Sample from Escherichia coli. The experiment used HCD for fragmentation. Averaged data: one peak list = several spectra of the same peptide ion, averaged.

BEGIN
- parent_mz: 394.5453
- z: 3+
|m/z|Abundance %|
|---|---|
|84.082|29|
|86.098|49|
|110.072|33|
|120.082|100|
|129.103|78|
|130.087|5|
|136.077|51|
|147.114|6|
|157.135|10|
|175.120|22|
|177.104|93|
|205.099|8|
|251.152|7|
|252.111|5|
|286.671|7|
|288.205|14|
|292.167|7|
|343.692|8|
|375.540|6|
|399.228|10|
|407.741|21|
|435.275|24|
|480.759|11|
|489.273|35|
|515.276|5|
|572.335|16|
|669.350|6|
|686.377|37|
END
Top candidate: GFYKNHFLR [99%]
Modified residues: none
Molecular formula: C57H80N16O12
Intensity explained: 84%
Bond coverage: 8 of 8
Species: Escherichia coli
Stretches of unproven order: none
Peaks accounted for: 120.082 immonium F | 177.104 a2 | 136.077 immonium Y | 86.098 immonium L/I | 686.377 y5 | 489.273 y7^2+ | 110.072 immonium H | 84.082 immonium K-17 | 435.275 y3 | 175.120 y1 | 407.741 y6^2+ | 572.335 y4 | 288.205 y2 | 480.759 y7-17^2+ | 399.228 y6-17^2+ | 343.692 y5^2+ | 205.099 b2 | 292.167 internal YK | 286.671 y4^2+ | 375.540 y8^3+ | 669.350 y5-17 | 252.111 internal NH